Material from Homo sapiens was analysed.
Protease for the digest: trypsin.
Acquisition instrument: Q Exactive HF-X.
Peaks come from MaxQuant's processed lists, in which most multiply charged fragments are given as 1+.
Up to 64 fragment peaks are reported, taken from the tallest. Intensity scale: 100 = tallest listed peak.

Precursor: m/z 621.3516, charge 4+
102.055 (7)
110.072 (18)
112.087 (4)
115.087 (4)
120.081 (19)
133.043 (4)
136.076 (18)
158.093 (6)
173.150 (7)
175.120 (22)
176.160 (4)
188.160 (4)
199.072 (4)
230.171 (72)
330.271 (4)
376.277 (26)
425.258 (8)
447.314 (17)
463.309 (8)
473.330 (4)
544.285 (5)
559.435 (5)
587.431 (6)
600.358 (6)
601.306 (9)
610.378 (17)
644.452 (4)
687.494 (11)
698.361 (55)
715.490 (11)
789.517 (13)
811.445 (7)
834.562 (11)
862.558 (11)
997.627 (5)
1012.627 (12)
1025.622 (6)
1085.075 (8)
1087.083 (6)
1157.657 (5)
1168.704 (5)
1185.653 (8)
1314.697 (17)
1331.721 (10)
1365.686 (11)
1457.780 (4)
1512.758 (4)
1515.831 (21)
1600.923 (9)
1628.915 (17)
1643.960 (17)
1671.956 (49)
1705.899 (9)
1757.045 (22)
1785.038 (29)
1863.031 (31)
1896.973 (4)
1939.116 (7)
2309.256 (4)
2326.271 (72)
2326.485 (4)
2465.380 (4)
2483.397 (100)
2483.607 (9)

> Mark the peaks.
m/z 230.171: whole tag
m/z 698.361: y8
m/z 1671.956: b8
m/z 1785.038: b9
m/z 1757.045: a9
m/z 175.120: y1
m/z 120.081: imm(F)
m/z 136.076: imm(Y)
m/z 1314.697: b7
m/z 1643.960: a8
m/z 715.490: b3
m/z 687.494: a3
m/z 862.558: b4
m/z 834.562: a4
m/z 601.306: y7
m/z 1185.653: b6
m/z 102.055: imm(E)
m/z 1939.116: b11
m/z 811.445: y9
m/z 1025.622: b5
m/z 158.093: y1-NH3
m/z 587.431: b1
m/z 997.627: a5
m/z 1157.657: a6
m/z 559.435: a1
m/z 544.285: y6
m/z 1168.704: y10
m/z 644.452: b2
m/z 133.043: imm(C(cam))
m/z 112.087: imm(R-NH3)
m/z 1457.780: y12

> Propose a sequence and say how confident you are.
  [TMT6plex]-K[TMT6plex]GAFYC[Carbamidomethyl]EK[TMT6plex]LPGPSGAGR [0.99]

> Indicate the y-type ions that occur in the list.
y1, y6, y7, y8, y9, y10 and y12.

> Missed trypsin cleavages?
2; cleavage was missed after K1 and K8.

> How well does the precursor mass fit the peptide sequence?
That is an error of +0.1 ppm, since the calculated m/z is 621.3515.

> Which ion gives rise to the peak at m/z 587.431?
At m/z 587.431: b1, corresponding to the first residue (K), charge 1+.